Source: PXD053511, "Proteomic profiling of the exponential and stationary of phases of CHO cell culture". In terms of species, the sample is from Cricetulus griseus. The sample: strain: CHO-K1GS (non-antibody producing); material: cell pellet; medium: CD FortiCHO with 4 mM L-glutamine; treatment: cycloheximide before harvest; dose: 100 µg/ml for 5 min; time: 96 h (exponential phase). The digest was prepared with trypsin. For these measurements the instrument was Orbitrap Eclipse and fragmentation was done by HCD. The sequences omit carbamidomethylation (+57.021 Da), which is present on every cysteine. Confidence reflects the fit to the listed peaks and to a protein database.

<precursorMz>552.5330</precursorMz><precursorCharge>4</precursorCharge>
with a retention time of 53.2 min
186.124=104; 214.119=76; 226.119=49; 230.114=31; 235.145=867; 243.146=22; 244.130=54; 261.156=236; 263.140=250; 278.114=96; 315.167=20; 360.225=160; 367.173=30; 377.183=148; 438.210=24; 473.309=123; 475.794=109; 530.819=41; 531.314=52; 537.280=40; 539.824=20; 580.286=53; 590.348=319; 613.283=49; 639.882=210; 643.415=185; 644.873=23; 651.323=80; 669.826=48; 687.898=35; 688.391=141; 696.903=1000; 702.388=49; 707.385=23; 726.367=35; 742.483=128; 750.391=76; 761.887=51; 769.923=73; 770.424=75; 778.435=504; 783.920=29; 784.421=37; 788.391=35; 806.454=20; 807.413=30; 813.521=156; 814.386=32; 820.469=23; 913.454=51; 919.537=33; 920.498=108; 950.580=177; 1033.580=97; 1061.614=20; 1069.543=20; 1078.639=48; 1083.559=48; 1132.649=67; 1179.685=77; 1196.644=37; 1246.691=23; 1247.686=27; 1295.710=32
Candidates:
1) QESLGAVALLGDHQPDASKDR: fairly high, 90%
Modifications: none; Molecular formula: C92H151N29O34; Intensity explained: 4%; Bonds covered: 5 of 20; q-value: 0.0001
Fragment annotation:
y14(2+): 761.887
y11(2+): 613.283
y12(2+): 669.826
y13(2+): 726.367
y7: 788.391
a2: 230.114